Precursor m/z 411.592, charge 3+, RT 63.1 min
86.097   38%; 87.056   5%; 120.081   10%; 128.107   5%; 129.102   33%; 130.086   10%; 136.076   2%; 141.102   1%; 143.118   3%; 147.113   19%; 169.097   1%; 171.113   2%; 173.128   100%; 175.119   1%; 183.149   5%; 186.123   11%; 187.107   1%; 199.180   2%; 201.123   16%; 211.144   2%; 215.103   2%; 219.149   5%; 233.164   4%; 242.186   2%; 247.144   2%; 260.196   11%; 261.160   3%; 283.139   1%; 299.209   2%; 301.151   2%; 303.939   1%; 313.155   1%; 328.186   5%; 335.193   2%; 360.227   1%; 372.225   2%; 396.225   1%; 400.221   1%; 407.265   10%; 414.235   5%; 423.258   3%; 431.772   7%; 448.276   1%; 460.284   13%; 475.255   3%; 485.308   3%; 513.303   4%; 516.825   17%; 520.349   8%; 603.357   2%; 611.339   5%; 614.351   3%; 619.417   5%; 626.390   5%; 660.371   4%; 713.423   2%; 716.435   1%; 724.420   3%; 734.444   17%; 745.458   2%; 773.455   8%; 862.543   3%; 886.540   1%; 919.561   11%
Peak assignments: [(147.113, "y1"), (260.196, "y2"), (407.265, "y3"), (520.349, "y4"), (619.417, "y5"), (734.444, "y6"), (862.543, "y7"), (431.772, "y7++"), (919.561, "y8"), (460.284, "y8++"), (516.825, "y9++"), (201.123, "b2"), (614.351, "b6"), (713.423, "b7"), (129.102, "y1-H2O"), (130.086, "y1-NH3"), (242.186, "y2-H2O"), (716.435, "y6-H2O"), (423.258, "y7-NH3++"), (173.128, "a2"), (143.118, "LG-CO internal"), (171.113, "LG internal"), (186.123, "GK internal"), (187.107, "DV-CO internal"), (215.103, "DV internal"), (233.164, "LF-CO internal"), (261.160, "LF internal"), (299.209, "LGK internal"), (301.151, "GKD internal"), (328.186, "DVL internal"), (360.227, "VLF internal"), (400.221, "GKDV internal"), (414.235, "LGKD internal"), (475.255, "DVLF internal"), (86.097, "Imm-L/I"), (120.081, "Imm-F")]
Rank 1: SLLGKDVLFLK (prob. 99%)
Intensity explained: 83%
Protein match: Phosphoglycerate kinase 1 (Pgk1, P09411)
Residues: 87-97
Species: Mus musculus
Measured neutral mass: 1231.754 Da
Order taken from the database: S1-L2

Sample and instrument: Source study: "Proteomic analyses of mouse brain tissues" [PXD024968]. Sample species: Mus musculus. The proteins were cleaved with trypsin. Setup: Q Exactive HF, HCD.